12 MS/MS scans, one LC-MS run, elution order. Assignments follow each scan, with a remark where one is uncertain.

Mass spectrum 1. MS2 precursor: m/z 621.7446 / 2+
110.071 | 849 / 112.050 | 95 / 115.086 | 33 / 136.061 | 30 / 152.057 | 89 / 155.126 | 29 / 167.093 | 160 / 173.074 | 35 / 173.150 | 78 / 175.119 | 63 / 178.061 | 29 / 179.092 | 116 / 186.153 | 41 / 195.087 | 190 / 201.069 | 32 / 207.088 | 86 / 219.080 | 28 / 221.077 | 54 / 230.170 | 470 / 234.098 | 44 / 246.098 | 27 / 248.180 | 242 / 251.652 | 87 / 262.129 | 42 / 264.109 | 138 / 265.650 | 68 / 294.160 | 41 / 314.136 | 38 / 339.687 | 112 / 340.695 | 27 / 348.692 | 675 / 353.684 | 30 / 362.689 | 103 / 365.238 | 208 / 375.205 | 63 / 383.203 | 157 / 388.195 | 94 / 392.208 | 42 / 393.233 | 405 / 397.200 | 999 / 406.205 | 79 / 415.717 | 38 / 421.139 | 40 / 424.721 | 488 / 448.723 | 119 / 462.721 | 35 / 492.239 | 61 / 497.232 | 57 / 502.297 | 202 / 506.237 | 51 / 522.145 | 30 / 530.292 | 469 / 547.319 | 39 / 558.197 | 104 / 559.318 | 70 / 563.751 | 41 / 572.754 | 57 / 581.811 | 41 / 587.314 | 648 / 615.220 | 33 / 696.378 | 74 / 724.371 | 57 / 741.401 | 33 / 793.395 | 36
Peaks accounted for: imm H (110.071), internal HG-CO (167.093), internal HG (195.087), internal MS-H2O (201.069), internal MS (219.080), y2 (221.077), intact tag (230.170), b4-H2O++ (353.684), b4++ (362.689), a1 (365.238), b1 (393.233), b5-H3PO4++ (397.200), y4-H3PO4 (421.139), b6-H3PO4++ (462.721), a2 (502.297), b7-H3PO4++ (506.237), b2 (530.292), y5-H3PO4 (558.197), a3 (559.318), precursor-H3PO4++ (572.754), b3 (587.314), y6-H3PO4 (615.220), a4 (696.378), b4 (724.371), b5-H3PO4 (793.395)
Candidate sequences:
  (+229.16)-YHGHS(+79.97)MSD [0.98]
Molecular formula: C46[13C]4H73N13[15N]O19PS
Precursor neutral mass: 1241.475 Da
Order not shown by the fragments: S5-M6, S7-D8

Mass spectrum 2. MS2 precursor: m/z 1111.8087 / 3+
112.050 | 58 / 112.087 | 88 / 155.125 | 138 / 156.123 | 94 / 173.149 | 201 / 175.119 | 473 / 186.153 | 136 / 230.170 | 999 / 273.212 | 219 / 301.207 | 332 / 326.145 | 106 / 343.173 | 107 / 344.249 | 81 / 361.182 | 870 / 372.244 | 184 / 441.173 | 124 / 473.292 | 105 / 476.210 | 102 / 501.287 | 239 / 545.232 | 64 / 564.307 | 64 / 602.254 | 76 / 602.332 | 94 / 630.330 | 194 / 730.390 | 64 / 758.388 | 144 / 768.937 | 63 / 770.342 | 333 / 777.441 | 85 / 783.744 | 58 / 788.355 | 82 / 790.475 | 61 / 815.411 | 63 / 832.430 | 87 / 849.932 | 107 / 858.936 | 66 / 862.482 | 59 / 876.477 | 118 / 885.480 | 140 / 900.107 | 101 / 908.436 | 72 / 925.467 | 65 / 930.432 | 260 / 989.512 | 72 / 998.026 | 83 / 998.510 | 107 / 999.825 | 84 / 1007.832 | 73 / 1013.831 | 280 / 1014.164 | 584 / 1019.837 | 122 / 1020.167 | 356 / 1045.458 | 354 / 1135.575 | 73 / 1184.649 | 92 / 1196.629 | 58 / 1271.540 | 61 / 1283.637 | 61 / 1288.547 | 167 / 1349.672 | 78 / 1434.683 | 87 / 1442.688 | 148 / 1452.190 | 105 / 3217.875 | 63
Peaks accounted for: imm R-NH3 (112.087), y1 (175.119), intact tag (230.170), a1 (273.212), b1 (301.207), y3-H2O (343.173), a2 (344.249), y3 (361.182), b2 (372.244), a3 (473.292), y4 (476.210), b3 (501.287), y5-H3PO4 (545.232), y9-H3PO4++ (564.307), y6-H3PO4 (602.254), a4 (602.332), b4 (630.330), a5 (730.390), b5 (758.388), y8-H3PO4 (770.342), b6 (815.411), b7 (930.432), b8 (1045.458), b10 (1288.547)
Candidate sequences:
  (+229.16)-AAEEQGDDQDS(+79.97)EK(+229.16)S(+79.97)K(+229.16)PAGS(+79.97)DGER [0.95]
Molecular formula: C117[13C]12H211N33[15N]3O60P3
Precursor neutral mass: 3332.404 Da
Order not shown by the fragments: Q9-D10, S11-S19, G21-E22

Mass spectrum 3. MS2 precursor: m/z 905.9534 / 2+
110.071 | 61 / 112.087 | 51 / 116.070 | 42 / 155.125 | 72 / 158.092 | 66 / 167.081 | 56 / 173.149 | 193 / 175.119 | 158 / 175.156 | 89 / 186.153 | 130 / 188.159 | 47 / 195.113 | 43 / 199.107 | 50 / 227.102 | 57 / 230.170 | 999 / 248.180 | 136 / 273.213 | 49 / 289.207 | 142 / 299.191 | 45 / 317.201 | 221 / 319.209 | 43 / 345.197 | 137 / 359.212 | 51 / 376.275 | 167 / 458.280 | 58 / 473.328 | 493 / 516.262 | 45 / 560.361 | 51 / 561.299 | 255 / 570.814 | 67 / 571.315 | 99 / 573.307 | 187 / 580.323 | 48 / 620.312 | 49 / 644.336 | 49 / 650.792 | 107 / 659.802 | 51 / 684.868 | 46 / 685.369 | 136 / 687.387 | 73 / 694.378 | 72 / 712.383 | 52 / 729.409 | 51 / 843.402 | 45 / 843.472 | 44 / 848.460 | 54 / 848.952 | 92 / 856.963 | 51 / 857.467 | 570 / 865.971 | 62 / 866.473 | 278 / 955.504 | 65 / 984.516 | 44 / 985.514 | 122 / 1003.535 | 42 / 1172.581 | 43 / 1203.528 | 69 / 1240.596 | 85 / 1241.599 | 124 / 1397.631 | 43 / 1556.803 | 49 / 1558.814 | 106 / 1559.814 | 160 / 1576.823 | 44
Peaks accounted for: imm R-NH3 (112.087), intact tag (230.170), a1 (317.201), b1 (345.197), y1 (376.275), b2 (458.280), y2 (473.328), y3 (560.361), y8-H3PO4++ (570.814), b3 (573.307), y10-H3PO4++ (684.868), b4-NH3 (712.383), b4 (729.409), precursor-H3PO4++ (856.963), b6 (955.504), y7-H3PO4 (984.516), b9-H3PO4 (1240.596), b9-H3PO4 M+1 (1241.599)
Candidate sequences:
  (+229.16)-DLDRPES(+79.97)Q(+0.98)SPK(+229.16) [0.90]
Molecular formula: C68[13C]8H126N17[15N]2O29P
Precursor neutral mass: 1809.892 Da
Order not shown by the fragments: P5-E6, S7-Q8

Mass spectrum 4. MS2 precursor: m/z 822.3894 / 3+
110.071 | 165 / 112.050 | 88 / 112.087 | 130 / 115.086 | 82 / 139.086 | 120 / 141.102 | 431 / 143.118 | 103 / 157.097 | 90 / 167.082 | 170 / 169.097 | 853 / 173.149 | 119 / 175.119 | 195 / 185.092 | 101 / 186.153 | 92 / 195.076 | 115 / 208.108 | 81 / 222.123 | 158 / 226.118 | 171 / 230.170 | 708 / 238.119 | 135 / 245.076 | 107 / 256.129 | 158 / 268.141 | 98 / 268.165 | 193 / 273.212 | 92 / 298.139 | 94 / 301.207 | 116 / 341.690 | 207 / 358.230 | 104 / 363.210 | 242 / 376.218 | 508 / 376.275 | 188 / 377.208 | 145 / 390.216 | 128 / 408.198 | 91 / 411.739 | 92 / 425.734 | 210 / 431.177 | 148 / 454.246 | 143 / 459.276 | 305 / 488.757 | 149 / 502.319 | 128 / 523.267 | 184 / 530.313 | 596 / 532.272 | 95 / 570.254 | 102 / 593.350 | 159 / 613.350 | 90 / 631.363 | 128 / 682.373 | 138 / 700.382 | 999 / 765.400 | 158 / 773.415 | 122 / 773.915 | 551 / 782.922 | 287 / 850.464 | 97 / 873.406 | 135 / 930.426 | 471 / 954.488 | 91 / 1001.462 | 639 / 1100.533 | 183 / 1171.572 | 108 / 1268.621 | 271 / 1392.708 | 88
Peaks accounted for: imm R-NH3 (112.087), internal PAG (226.118), intact tag (230.170), internal SPA-H2O (238.119), y2-H2O (245.076), internal SPA (256.129), internal PAV (268.165), a1 (273.212), internal PAE (298.139), b1 (301.207), b2 (358.230), y4 (431.177), b3 (459.276), a4 (502.319), b4 (530.313), y5-NH3 (570.254), b5-H2O (613.350), b5 (631.363), b6-H3PO4 (700.382), y8 (873.406), y9 (930.426), y10 (1001.462), y11 (1100.533), y12 (1171.572), y13 (1268.621)
Candidate sequences:
  (+229.16)-AGTATS(+79.97)PAGSSPAVAGGTQRPAED [0.90]
  (+229.16)-AGTATSPAGSS(+79.97)PAVAGGTQRPAED [0.05]
Molecular formula: C95[13C]4H163N29[15N]O41P
Precursor neutral mass: 2464.146 Da
Order not shown by the fragments: S6-S11, G17-R20, P21-D24

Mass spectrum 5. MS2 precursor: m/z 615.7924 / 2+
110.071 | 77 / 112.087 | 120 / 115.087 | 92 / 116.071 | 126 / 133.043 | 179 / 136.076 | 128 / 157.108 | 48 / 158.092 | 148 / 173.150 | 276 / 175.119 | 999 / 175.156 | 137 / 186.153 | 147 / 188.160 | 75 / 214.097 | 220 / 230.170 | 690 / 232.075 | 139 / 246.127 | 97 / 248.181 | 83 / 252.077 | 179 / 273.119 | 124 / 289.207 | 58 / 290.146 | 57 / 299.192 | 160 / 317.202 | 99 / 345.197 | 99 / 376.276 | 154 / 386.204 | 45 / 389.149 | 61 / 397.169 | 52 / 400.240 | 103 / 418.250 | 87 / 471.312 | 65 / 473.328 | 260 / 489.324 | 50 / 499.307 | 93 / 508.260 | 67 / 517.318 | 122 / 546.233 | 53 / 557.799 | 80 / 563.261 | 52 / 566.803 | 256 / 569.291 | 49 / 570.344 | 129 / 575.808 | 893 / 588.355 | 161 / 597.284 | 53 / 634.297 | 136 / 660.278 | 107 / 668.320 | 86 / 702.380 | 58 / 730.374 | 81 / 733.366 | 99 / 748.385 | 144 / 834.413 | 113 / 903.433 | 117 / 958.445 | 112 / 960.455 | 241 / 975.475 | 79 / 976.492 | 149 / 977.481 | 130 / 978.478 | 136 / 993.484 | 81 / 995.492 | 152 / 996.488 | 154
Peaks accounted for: imm R-NH3 (112.087), imm C(cam) (133.043), y1-H2O (157.108), y1-NH3 (158.092), y1 (175.119), intact tag (230.170), y2-NH3 (273.119), y2 (290.146), y3-NH3 (386.204), internal C(+57.02)ID (389.149), b1 (397.169), b2-H3PO4 (400.240), b3-H3PO4 (499.307), y4-NH3 (546.233), y4 (563.261), precursor-H3PO4++ (566.803), a3 (569.291), b4-H3PO4 (570.344), b3 (597.284), y5 (634.297), b4 (668.320), b5-H3PO4 (730.374), y6 (733.366), y7 (834.413)
Candidate sequences:
  (+229.16)-S(+79.97)TVAC(+57.02)IDR [0.95]
Molecular formula: C44[13C]4H85N13[15N]O19PS
Precursor neutral mass: 1229.570 Da
Order not shown by the fragments: C5-I6

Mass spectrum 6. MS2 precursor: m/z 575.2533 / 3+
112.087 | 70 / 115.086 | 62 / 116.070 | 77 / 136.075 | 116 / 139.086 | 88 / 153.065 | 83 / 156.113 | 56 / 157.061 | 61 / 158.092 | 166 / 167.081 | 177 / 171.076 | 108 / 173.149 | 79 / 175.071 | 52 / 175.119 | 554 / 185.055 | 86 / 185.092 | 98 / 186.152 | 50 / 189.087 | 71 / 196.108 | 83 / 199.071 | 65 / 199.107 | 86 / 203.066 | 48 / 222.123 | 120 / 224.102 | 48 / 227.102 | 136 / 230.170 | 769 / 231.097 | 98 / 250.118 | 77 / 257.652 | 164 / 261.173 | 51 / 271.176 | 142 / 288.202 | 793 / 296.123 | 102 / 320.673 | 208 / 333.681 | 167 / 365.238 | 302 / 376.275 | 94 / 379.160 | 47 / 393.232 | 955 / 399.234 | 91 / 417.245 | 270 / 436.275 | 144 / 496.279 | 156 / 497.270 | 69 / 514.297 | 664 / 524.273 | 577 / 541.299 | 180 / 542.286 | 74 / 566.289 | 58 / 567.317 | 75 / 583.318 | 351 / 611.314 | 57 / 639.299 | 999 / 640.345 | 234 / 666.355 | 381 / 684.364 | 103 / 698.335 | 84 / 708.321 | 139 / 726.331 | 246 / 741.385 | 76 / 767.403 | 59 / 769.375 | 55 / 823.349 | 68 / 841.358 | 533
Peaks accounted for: imm R-NH3 (112.087), imm Y (136.075), y1-NH3 (158.092), internal SP-H2O (167.081), internal TS-H2O (171.076), y1 (175.119), internal SP (185.092), internal TS (189.087), internal PE-CO (199.107), internal PE (227.102), intact tag (230.170), y4++ (257.652), y2-NH3 (271.176), y2 (288.202), a1 (365.238), b1 (393.232), y3-H2O (399.234), y3 (417.245), a2 (496.279), y4-NH3 (497.270), y4 (514.297), b2 (524.273), y5-H2O (583.318), b3 (639.299), y6-H2O (684.364), b4-H3PO4 (708.321), b5-H3PO4 (823.349)
Candidate sequences:
  (+229.16)-YMN(+0.98)S(+79.97)DTTSPELR [0.80]
Precursor neutral mass: 1722.738 Da

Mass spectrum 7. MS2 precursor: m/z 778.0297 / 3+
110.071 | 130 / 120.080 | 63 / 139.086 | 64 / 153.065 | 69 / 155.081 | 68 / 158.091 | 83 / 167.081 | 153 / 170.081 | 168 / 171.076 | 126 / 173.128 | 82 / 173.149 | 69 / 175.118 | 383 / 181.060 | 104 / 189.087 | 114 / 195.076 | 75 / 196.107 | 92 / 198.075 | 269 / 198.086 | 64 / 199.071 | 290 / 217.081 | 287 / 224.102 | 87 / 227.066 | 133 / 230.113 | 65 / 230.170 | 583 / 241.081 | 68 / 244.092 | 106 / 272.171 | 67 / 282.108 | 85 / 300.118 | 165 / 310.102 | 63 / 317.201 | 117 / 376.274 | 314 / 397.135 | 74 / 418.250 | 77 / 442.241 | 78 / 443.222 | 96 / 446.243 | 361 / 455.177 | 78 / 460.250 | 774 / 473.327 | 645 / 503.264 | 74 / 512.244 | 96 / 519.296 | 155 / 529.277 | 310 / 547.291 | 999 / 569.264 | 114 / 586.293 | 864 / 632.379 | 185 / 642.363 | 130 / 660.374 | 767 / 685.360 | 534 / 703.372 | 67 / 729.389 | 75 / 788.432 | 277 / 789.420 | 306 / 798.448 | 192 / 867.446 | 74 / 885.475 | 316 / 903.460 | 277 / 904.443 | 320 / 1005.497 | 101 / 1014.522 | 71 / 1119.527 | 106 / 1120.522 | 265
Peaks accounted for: y1-NH3 (158.091), internal ST-H2O (171.076), y1 (175.118), internal ST (189.087), internal DT-H2O (199.071), internal DT (217.081), internal TQ (230.113), intact tag (230.170), internal QD (244.092), b1 (317.201), a2 (418.250), y4-H2O (442.241), y4-NH3 (443.222), b2 (446.243), y4 (460.250), a3 (519.296), b3-H2O (529.277), b3 (547.291), y6-H3PO4 (586.293), a4 (632.379), b4-H2O (642.363), b4 (660.374), y7-H3PO4 (685.360), b5 (788.432), y8-H3PO4 (798.448), y9-H3PO4 (885.475), b6 (903.460), b8 (1119.527), b8 M+1 (1120.522)
Candidate sequences:
  (+229.16)-SETIQDTDTQSLVGS(+79.97)PSTR picked at isotope +1 [0.95]
Molecular formula: C89[13C]4H157N25[15N]O41P
Precursor neutral mass: 2331.067 Da (M+1 peak)
Order not shown by the fragments: T7-D8, T9-S15, P16-T18

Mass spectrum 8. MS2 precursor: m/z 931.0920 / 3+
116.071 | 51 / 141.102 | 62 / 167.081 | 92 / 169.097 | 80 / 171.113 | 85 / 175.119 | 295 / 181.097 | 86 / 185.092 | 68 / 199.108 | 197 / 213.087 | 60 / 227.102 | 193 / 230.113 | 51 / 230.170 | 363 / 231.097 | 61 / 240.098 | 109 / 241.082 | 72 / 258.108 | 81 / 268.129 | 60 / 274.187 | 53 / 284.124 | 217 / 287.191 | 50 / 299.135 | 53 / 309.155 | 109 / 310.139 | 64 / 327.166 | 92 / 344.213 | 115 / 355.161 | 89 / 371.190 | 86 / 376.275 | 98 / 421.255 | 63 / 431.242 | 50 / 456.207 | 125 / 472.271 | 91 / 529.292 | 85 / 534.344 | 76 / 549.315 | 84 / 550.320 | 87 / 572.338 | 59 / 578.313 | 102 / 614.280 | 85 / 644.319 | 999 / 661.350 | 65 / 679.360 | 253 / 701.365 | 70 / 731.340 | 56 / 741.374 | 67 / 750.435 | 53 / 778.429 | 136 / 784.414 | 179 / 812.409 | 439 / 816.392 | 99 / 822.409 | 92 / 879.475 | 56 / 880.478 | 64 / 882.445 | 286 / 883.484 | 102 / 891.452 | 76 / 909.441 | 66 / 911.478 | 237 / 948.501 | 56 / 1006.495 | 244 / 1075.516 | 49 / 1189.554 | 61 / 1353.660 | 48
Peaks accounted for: y1 (175.119), intact tag (230.170), b1 (287.191), b3 (431.242), a4 (550.320), b4 (578.313), b5-H2O (661.350), b5 (679.360), a6 (750.435), b6 (778.429), b7 (879.475), b7 M+1 (880.478)
Candidate sequences:
  (+229.16)-GSGFTVTGGTEELPEEEGGGGS(+79.97)GGRR picked at isotope +2 [0.50]
  (+229.16)-GSGFTVTGGT(+79.97)EELPEEEGGGGSGGRR picked at isotope +2 [0.35]
Precursor neutral mass: 2790.254 Da (M+2 peak)

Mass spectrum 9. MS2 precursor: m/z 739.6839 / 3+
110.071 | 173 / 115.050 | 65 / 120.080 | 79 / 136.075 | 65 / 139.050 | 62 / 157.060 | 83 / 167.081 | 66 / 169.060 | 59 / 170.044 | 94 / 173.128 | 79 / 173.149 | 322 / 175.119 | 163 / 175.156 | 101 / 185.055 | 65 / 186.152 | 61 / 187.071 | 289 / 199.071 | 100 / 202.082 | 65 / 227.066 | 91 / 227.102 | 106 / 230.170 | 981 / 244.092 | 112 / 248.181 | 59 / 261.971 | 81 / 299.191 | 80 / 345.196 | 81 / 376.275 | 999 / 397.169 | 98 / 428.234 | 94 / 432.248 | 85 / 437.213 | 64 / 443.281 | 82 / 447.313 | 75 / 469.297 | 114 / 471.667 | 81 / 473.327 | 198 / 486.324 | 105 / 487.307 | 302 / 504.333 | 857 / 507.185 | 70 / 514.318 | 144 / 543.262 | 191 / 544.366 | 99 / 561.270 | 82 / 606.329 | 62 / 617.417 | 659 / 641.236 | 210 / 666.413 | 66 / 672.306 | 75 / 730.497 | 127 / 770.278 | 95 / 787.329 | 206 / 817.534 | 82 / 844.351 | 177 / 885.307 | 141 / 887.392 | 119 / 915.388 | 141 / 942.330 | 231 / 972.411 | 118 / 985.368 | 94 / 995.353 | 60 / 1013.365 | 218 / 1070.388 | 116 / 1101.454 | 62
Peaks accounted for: internal GG (115.050), internal GE-H2O (169.060), internal GE (187.071), internal GGS (202.082), intact tag (230.170), internal DGA (244.092), y1 (376.275), b1 (397.169), b2-H3PO4 (428.234), y2-H2O (486.324), y2-NH3 (487.307), y2 (504.333), b3-H3PO4 (543.262), y3 (617.417), b3 (641.236), b4-H3PO4 (672.306), y4 (730.497), b4 (770.278), b5-H3PO4 (787.329), y5 (817.534), b6-H3PO4 (844.351), b5 (885.307), b7-H3PO4 (915.388), b6 (942.330), b8-H3PO4 (972.411), a7 (985.368), b7-H2O (995.353), b7 (1013.365), b8 (1070.388), b9-H3PO4 (1101.454)
Candidate sequences:
  (+229.16)-S(+79.97)EDEDGAGEGGSSLLQK(+229.16) [0.99]
Molecular formula: C82[13C]8H148N21[15N]2O39P
Precursor neutral mass: 2216.030 Da
Order not shown by the fragments: E2-D3, E9-S12

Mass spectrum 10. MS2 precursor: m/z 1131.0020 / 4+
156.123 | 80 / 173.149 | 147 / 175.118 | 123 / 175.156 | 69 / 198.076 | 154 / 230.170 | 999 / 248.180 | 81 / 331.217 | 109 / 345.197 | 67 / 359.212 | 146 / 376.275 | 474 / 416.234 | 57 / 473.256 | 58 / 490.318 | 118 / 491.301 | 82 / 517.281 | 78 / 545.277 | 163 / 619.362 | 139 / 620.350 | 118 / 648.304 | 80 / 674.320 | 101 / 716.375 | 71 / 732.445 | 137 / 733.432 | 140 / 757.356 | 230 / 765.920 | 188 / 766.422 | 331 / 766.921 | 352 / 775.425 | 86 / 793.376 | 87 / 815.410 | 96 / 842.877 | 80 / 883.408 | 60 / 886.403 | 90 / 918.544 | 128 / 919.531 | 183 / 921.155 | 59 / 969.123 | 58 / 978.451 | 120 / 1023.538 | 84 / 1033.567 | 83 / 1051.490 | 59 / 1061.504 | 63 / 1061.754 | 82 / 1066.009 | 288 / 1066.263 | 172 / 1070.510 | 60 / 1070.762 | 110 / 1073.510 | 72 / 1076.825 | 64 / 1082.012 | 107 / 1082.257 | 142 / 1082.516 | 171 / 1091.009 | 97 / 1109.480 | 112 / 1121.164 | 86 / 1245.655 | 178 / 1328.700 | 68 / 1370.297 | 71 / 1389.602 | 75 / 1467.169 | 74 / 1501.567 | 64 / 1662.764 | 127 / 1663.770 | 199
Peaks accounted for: intact tag (230.170), a1 (331.217), b1 (359.212), y1 (376.275), b2 (416.234), y2 (490.318), b3 (545.277), y3 (619.362), b4 (674.320), internal DK(+229.16)EN (716.375), y4 (732.445), b5-H2O (757.356), b6-H2O (886.403), y6 (918.544), y7 (1033.567), y9 (1245.655)
Candidate sequences:
  (+229.16)-EGEETEGS(+79.97)EEDDK(+229.16)ENDK(+229.16)T(+79.97)EEM(+15.99)PN(+0.98)DSVLENK(+229.16) picked at isotope +1 [0.35]
  (+229.16)-EGEET(+79.97)EGS(+79.97)EEDDK(+229.16)ENDK(+229.16)TEEM(+15.99)PNDSVLENK(+229.16) picked at isotope +2 [0.30]
  (+229.16)-EGEET(+79.97)EGSEEDDK(+229.16)ENDK(+229.16)T(+79.97)EEM(+15.99)PNDSVLENK(+229.16) picked at isotope +2 [0.10]
  (+229.16)-EGEETEGS(+79.97)EEDDK(+229.16)ENDK(+229.16)T(+79.97)EEM(+15.99)PNDSVLENK(+229.16) picked at isotope +2 [0.05]
Precursor neutral mass: 4519.979 Da (M+1 peak)

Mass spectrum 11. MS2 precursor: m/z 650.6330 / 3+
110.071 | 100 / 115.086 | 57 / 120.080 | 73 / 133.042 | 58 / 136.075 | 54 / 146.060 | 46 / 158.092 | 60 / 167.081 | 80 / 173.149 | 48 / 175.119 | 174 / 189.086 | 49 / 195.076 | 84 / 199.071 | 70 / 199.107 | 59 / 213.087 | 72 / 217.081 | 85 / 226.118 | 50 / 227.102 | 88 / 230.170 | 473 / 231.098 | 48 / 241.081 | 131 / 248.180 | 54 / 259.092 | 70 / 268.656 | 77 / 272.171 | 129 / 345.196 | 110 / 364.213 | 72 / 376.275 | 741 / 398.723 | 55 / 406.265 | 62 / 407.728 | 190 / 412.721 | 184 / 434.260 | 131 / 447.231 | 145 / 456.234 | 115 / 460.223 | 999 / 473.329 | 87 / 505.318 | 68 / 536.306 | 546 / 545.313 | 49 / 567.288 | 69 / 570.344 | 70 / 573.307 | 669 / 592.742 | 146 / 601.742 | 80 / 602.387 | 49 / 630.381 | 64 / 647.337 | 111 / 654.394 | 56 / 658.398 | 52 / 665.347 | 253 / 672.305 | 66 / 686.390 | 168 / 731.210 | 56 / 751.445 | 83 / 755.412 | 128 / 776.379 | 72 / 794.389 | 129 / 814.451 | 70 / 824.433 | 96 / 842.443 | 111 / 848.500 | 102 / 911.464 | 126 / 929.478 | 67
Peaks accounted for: imm C(cam) (133.042), internal SE-CO (189.086), internal SE-H2O (199.071), internal SE (217.081), intact tag (230.170), internal EE-CO (231.098), internal EE-H2O (241.081), internal EE (259.092), y2++ (268.656), b1 (345.196), y1 (376.275), b2 (460.223), y2 (536.306), a3 (545.313), b3 (573.307), y3-H2O (647.337), a4 (658.398), y3 (665.347), b4 (686.390), b5-H3PO4 (755.412), y4-H2O (776.379), y4 (794.389), b6-H3PO4 (842.443), b7-H3PO4 (929.478)
Candidate sequences:
  (+229.16)-DDLLS(+79.97)SSEEEC(+57.02)K(+229.16) [0.60]
  (+229.16)-DDLLSS(+79.97)SEEEC(+57.02)K(+229.16) [0.20]
  (+229.16)-DDLLSSS(+79.97)EEEC(+57.02)K(+229.16) [0.15]
Precursor neutral mass: 1948.877 Da

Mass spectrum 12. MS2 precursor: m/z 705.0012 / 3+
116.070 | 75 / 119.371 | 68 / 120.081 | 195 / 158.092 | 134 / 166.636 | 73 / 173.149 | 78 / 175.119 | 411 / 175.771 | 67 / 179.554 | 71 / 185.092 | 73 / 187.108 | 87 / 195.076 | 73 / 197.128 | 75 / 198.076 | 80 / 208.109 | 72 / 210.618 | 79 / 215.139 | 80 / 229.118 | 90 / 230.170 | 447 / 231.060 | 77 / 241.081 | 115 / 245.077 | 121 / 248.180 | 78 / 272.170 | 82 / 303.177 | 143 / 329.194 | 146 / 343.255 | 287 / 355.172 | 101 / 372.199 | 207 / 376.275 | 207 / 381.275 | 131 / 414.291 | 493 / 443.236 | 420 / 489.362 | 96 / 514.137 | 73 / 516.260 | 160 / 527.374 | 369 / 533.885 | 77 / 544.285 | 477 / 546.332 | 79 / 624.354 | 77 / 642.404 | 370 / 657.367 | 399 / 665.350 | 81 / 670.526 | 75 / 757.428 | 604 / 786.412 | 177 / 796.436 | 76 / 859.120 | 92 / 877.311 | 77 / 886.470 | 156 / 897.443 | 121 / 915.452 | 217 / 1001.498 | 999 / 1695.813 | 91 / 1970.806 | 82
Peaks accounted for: y1-NH3 (158.092), y1 (175.119), internal LT-H2O (197.128), internal LT (215.139), internal LD (229.118), intact tag (230.170), internal DD (231.060), internal DE (245.077), y2 (303.177), b1 (343.255), y3-H3PO4 (372.199), b2 (414.291), y4-H3PO4 (443.236), b3 (527.374), y5-H3PO4 (544.285), b4 (642.404), y6-H3PO4 (657.367), b5 (757.428), y7-H3PO4 (786.412), b6 (886.470), y8-H3PO4 (915.452), b7 (1001.498)
Candidate sequences:
  (+229.16)-LALDDEDVEELTAS(+79.97)QR [0.99]
Molecular formula: C82[13C]4H143N21[15N]O37P
Precursor neutral mass: 2111.982 Da
Order not shown by the fragments: V8-S14

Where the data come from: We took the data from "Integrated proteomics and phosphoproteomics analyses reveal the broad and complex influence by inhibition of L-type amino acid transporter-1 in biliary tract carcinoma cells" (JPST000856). The analysed material came from Homo sapiens. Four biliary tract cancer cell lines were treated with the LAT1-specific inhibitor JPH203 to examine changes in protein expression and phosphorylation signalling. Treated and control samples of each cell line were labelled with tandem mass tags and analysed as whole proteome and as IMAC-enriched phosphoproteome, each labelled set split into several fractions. Experimental condition: strain: HuCCT1; material: biliary tract cancer cells; extract: IMAC phosphopeptide enrichment. Proteolytic enzyme: trypsin. Data acquired on Q Exactive.